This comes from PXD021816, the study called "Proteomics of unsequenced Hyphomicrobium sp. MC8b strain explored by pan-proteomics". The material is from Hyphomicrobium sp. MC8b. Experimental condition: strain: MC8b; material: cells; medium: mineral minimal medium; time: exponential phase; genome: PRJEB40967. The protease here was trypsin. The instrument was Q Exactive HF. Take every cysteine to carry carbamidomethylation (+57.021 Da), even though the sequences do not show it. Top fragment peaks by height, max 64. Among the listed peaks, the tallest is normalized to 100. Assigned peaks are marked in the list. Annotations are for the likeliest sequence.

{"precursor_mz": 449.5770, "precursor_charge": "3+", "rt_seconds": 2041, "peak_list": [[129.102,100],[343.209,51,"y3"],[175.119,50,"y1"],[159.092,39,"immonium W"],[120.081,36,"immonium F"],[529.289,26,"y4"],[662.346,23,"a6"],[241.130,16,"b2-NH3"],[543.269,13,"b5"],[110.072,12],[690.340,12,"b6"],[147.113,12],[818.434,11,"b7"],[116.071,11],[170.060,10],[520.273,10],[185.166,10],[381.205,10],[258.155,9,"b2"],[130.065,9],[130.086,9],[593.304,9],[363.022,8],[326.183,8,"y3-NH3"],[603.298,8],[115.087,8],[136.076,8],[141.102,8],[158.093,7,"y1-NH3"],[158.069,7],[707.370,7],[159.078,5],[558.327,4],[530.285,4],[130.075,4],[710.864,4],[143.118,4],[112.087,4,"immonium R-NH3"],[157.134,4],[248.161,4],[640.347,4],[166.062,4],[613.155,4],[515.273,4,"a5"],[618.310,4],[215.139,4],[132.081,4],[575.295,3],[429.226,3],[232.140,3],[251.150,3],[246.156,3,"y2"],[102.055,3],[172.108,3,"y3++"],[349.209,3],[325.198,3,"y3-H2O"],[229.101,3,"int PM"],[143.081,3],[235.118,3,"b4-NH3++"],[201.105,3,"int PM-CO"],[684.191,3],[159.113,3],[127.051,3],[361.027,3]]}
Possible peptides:
* TRPMGFKWPAR (99%)
Modifications: none | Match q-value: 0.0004 | Measured neutral mass: 1345.709 Da | Order not shown by the fragments: T1-R2, P3-G5